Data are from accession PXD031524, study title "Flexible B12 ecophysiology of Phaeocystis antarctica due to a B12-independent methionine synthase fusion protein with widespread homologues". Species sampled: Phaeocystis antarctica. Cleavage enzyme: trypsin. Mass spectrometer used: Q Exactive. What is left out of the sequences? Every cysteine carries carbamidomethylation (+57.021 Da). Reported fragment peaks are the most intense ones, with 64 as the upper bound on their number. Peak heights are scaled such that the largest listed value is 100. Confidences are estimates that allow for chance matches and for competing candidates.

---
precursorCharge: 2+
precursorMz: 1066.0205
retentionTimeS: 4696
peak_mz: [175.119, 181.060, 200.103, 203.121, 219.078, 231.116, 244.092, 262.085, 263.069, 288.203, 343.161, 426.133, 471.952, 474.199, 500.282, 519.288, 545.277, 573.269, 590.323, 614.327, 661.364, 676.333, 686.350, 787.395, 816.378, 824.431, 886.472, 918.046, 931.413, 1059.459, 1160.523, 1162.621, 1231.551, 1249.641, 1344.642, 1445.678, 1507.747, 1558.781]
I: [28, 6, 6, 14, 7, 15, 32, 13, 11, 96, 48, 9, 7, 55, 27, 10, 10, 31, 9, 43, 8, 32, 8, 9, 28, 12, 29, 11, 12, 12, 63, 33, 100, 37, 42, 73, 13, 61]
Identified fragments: 175.119 is y1; 288.203 is y2; 500.282 is y4; 614.327 is y5; 816.378 is y7; 931.413 is y8; 1059.459 is y9; 1160.523 is y10; 1231.551 is y11; 1344.642 is y12; 1445.678 is y13; 1558.781 is y14; 231.116 is b2; 474.199 is b4; 573.269 is b5; 686.350 is b6; 787.395 is b7; 203.121 is a2; 545.277 is a5; 244.092 is internal QD; 343.161 is internal VQD
Ranked matches:
#1 MVQDVLTLATQDSDNPDLR	99%
PTMs: none
Calculated monoisotopic mass: 2130.0263 Da
Intensity explained: 76%
Bond coverage: 14 of 18
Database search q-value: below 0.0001
Source protein: Clathrin/coatomer adaptor adaptin-like N-terminal domain-containing protein (PANT1444_LOCUS19258, A0A7S0NE38)